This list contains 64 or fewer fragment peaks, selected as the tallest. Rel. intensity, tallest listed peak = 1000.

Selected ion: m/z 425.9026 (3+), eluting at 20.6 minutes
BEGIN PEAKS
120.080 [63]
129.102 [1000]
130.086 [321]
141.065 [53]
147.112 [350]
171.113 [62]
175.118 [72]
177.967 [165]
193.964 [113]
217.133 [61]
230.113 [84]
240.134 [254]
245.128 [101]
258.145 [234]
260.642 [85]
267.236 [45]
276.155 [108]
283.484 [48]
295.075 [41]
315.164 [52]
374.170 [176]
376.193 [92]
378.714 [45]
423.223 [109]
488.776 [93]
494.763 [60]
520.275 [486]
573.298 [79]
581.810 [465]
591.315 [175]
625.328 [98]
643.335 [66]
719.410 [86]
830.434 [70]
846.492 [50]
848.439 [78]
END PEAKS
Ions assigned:
- y1+ +K, 147.112
- y2+ +E, 276.155
- y3+ +F, 423.223
- y4+ +P, 520.275
- y4++, 260.642
- y5+ +A, 591.315
- y6+ +K, 719.410
- y8++ +KE, 488.776
- y10++ +GE, 581.810
- b2+ +LG, 171.113
- b7++, 378.714
- y1-H2O+, 129.102
- y1-NH3+, 130.086
- y2-H2O+, 258.145
- y5-H2O+, 573.298
- y7-H2O+, 830.434
- int(PF-CO), 217.133
- int(PF), 245.128
- int(GEK), 315.164
- int(PFE), 374.170
- imm. F, 120.080
Peptide: LGEKEKAPFEK (99%)
Modifications: none
Elemental formula: C58H94N14O18
Monoisotopic mass: 1274.6871 Da
Share of listed intensity explained: 76%
Backbone bonds with an ion: 9 of 10
Source protein: High mobility group protein B1 (PF3D7_1202900, Q8I616)
Taxon: Plasmodium falciparum
Measured neutral mass: 1274.686 Da
Residues whose order the peaks leave open: K4-E5

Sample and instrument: The sample is from Plasmodium falciparum 3D7. Trophozoite-infected RBCs lysed in 1% Triton X-100; GFP-Trap pull-down; on-bead elution with formic acid/trifluoroethanol, TCEP reduction, trypsin digestion; ESI LC-MS/MS on Q Exactive HF. Experimental condition: material: infected red blood cells, mid-trophozoite stage; genotype: PTP7-GFP endogenous tag; treatment: GFP-Trap pull-down of PTP7-GFP; time: mid-trophozoite stage; medium: RPMI 1640 with human serum and AlbuMAX II, human red blood cells; extract: co-immunoprecipitation eluate (GFP-Trap). Peptides were generated by digestion with trypsin. Data acquired on Q Exactive HF.